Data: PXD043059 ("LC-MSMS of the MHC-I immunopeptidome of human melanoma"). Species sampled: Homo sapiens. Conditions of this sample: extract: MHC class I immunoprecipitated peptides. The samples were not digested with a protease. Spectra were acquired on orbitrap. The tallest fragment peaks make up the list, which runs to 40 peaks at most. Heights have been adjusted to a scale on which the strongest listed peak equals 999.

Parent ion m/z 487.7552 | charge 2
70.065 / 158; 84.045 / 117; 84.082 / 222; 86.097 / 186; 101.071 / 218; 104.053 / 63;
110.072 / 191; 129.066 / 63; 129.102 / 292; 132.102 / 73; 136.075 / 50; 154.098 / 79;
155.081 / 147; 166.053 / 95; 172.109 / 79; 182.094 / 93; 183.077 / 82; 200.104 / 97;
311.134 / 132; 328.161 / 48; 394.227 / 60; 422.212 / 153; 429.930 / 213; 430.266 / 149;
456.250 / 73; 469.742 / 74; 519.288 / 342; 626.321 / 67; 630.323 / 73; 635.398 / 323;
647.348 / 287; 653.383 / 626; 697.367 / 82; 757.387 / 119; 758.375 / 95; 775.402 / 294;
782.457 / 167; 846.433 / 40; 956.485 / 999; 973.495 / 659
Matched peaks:
y1 +L 132.102
y5 519.288
y6 +Q 647.348
y7 +Q 775.402
y8 +A 846.433
b2 +QA 200.104
b3 +Q 328.161
b8 2+ 422.212
y6-NH3 630.323
y7-H2O 757.387
y7-NH3 758.375
b2-H2O 182.094
b2-NH3 183.077
b3-NH3 311.134
a1 101.071
a2 172.109
Q-NH3 immonium 84.045
L/I immonium 86.097
Best match: QAQQGRSSL (confidence 99%)
Modified residues: none
Elemental formula: C38H67N15O15
Calculated mass: 973.4941 Da
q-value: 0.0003
Protein: Mucolipin-1 (MCOLN1, Q9GZU1)
Location: 481-489
Neutral mass: 973.496 Da
Order not fixed by the main ion series: G5-S8